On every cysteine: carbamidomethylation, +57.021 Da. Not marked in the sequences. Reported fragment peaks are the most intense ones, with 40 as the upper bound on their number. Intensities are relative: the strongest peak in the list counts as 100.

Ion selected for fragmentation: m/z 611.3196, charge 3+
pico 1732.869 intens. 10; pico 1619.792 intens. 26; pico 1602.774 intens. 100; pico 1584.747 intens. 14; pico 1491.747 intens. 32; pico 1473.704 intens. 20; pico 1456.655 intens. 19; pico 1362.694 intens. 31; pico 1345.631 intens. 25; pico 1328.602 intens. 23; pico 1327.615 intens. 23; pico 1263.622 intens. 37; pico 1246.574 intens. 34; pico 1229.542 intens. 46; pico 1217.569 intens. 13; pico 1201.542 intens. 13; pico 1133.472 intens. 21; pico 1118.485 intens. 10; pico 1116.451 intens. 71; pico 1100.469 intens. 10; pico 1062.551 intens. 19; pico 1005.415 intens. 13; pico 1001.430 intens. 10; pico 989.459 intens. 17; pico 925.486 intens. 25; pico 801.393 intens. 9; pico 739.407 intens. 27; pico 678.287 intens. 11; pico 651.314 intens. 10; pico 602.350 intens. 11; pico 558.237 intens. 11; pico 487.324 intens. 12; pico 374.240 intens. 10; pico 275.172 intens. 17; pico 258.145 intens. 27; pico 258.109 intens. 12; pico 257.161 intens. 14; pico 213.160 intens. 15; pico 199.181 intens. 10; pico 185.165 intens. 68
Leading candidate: VIQEVSNHWHDLVQK
Estimated probability: 99%
Formula: C82H126N24O24 | Calculated monoisotopic mass: 1830.9377 Da | Precursor mass error: -0.4 ppm | Cleavages seen: 12 of 14 | Protein match: Inorganic pyrophosphatase (g.23626, A0A1B6EPR7) | Protein positions: 253-267 | Neutral mass: 1830.937 Da | Residues whose order the peaks leave open: S6-N7, Q14-K15
Matched peaks: a2 185.17, b2 213.16, y2-H2O 257.16, internal QE 258.11, y2-NH3 258.15, y2 275.17, y3 374.24, y4 487.32, y5 602.35, y6 739.41, y13-H2O²⁺ 801.39, y7 925.49, y8 1062.55, y10 1263.62, b11-H2O 1327.62, b11-NH3 1328.60, b11 1345.63, y11 1362.69, y12-H2O 1473.70, y12 1491.75, y13-NH3 1602.77, y13 1619.79, y14 1732.87

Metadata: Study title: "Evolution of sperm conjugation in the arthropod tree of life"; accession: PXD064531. Recorded for this sample: organism: Cuerna striata; material: spermatostyles (pooled from several males); extract: SDS-PAGE gel slice, in-gel tryptic digest; fraction: gel slice 3. Proteolysis: trypsin. Instrument = Orbitrap Fusion Lumos.